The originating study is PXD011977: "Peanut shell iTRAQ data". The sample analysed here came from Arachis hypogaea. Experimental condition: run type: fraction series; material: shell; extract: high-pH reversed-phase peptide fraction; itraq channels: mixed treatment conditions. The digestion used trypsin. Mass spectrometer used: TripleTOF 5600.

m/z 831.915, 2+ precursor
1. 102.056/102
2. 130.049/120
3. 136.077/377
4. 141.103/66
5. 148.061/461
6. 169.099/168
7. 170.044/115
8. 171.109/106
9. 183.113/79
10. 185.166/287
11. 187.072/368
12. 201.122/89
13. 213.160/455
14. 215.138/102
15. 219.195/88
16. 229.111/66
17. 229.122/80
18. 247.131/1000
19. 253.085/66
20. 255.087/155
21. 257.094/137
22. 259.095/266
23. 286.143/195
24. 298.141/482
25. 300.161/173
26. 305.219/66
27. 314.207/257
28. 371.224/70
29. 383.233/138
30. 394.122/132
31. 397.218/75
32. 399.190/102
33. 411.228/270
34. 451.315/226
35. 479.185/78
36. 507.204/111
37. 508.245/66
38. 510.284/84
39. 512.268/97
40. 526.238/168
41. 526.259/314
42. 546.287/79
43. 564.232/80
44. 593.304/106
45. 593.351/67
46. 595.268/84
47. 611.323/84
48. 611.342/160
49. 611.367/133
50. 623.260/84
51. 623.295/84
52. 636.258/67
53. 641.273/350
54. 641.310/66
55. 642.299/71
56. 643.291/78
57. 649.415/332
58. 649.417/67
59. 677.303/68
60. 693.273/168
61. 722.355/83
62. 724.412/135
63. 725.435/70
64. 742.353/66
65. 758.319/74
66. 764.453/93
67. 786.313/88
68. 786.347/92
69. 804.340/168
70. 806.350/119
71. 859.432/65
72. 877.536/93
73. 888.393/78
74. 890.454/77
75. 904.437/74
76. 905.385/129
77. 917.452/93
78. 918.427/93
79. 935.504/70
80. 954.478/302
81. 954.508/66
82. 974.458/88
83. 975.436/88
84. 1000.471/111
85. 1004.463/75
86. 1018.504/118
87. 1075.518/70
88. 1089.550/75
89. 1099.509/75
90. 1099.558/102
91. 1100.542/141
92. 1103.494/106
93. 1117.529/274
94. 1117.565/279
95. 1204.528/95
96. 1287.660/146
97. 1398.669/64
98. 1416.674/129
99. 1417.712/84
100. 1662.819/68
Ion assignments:
148.06  y1
247.13  y2
546.29  y5
213.16  b2
314.21  b3
611.34  b6
724.41  b7
954.48  b9
1117.53  b10
1287.66  b12
1416.67  b13
130.05  y1-H2O
229.12  y2-H2O
806.35  y7-H2O
1099.51  b10-H2O
1398.67  b13-H2O
185.17  a2
1089.55  a10
1662.82  prec
286.14  GEV internal
298.14  PAE internal
383.23  LTPA internal
399.19  TPAE internal
411.23  PAEI internal
102.06  E immonium
136.08  Y immonium
Possible sequences:
1. VLTPAEIDDYLGEVE	very strong
Molecular formula: C74H115N15O28; Calculated mass: 1661.8036 Da; Bond coverage: 9 of 14; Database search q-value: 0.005; Precursor neutral mass: 1661.815 Da; Residues whose order the peaks leave open: V1-L2, P4-E6, L11-G12